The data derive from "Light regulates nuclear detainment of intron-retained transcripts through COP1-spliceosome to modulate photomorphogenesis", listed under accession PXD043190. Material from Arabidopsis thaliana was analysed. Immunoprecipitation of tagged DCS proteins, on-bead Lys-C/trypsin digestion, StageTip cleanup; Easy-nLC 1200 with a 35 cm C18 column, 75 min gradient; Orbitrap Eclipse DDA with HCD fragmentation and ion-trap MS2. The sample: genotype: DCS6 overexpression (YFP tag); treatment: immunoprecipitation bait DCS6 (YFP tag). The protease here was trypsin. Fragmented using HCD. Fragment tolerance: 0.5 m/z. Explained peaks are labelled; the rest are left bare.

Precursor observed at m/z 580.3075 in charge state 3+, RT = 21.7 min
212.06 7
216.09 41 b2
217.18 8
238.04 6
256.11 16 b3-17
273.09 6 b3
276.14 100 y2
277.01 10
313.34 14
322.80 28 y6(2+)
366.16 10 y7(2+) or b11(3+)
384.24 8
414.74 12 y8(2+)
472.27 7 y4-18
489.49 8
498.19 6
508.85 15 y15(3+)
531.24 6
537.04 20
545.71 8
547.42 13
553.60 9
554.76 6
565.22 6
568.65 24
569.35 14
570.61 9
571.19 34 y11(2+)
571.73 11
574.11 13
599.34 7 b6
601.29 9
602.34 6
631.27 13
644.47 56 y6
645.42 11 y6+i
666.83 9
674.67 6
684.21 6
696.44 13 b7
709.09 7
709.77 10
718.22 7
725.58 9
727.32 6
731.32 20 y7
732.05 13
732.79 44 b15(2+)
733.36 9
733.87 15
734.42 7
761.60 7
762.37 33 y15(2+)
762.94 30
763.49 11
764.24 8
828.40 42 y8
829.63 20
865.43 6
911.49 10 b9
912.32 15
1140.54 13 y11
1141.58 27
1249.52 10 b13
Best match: SQGPTKPSKPSPGVDTR, probability 0.99
Elemental formula: C73H123N23O26; Monoisotopic mass: 1737.9010 Da; Precursor error: -0.2 ppm; Cleavages seen: 9 of 16; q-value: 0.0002; Specificity: one end was not made by the enzyme